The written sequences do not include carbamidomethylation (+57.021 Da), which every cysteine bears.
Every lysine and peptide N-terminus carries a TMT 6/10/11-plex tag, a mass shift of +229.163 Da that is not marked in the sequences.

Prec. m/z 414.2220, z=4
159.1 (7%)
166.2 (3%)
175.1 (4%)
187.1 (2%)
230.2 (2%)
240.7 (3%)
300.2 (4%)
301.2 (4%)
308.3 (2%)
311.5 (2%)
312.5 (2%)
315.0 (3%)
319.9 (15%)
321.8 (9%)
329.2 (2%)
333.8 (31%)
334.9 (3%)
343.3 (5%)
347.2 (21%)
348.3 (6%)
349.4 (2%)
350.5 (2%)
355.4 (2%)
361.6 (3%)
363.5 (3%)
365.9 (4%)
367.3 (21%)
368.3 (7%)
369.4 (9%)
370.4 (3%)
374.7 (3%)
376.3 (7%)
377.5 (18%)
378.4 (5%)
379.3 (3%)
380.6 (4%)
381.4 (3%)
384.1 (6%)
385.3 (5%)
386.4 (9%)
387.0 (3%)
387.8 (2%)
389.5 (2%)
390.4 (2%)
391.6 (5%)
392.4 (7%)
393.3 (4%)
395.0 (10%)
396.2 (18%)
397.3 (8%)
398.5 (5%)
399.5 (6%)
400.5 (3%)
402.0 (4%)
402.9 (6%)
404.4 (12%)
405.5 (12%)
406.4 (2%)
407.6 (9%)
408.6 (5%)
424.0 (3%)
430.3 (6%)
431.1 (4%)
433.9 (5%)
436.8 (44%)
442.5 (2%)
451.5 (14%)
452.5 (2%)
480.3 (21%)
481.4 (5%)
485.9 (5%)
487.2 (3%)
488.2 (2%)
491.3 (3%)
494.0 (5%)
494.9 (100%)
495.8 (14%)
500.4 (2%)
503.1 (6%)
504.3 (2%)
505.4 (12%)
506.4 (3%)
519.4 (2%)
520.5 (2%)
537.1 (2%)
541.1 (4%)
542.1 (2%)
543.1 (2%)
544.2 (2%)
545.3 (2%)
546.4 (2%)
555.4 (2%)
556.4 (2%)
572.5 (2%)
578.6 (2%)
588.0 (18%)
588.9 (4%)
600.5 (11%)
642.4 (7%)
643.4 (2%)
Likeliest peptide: HLWSSVRPN[Deamidated]GDR
Confidence: high, 95%
Alternative assignments: none close
Modified residues: deamidation on N9
Molecular formula: C69[13C]4H113N22[15N]O21
Bond coverage: 6 of 11
Residues the ladder does not order: V6-N9, G10-R12
Fragment assignments: 333.8: b3(2+); 347.2: y3; 367.3: b1; 368.3: b1 13C; 377.5: b4(2+); 407.6: y7(2+); 436.8: b9(3+); 451.5: y8(2+); 480.3: b2; 481.4: b2 13C; 494.9: y9(2+); 588.0: y10(2+) or b8-H2O(2+)

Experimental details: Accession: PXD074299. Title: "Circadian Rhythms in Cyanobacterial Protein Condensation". The sample was taken from Synechococcus elongatus PCC 7942 = FACHB-805. Sample details: strain: PCC 7942; time: dawn; extract: soluble supernatant fraction. enzyme=trypsin. The fragmentation method was CID, and the measurements were made on Orbitrap Fusion Lumos. The fragment scans are low resolution (about ±0.5 m/z).